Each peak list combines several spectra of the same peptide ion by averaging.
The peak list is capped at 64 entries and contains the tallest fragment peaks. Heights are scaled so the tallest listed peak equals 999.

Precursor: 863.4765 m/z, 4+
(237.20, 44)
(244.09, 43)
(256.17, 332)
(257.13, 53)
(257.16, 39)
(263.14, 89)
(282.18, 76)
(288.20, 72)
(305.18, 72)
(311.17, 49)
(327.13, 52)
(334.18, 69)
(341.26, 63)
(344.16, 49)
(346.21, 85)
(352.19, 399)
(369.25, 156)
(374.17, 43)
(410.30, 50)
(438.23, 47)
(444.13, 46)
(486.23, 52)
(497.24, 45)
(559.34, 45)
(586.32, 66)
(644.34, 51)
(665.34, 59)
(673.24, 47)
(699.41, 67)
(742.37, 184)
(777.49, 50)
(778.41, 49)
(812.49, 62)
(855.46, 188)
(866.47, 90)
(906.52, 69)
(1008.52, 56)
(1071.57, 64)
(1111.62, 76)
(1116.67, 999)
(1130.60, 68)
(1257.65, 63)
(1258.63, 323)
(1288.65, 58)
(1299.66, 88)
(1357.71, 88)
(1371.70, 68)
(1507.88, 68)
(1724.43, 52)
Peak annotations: 256.17 b3, 282.18 internal PLA, 305.18 y3, 344.16 internal SQQ, 497.24 b6-H2O, 586.32 internal PIEVF, 699.41 internal PIEVFL, 742.37 b8, 777.49 y7, 855.46 b9, 906.52 y8, 1008.52 b11-H2O, 1116.67 y10
Best candidate: ALASGDVQIGNLGSSPLAVAASQQVPIEVFLLASK (toss-up)

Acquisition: The material is from Escherichia coli. How were the ions fragmented? By HCD.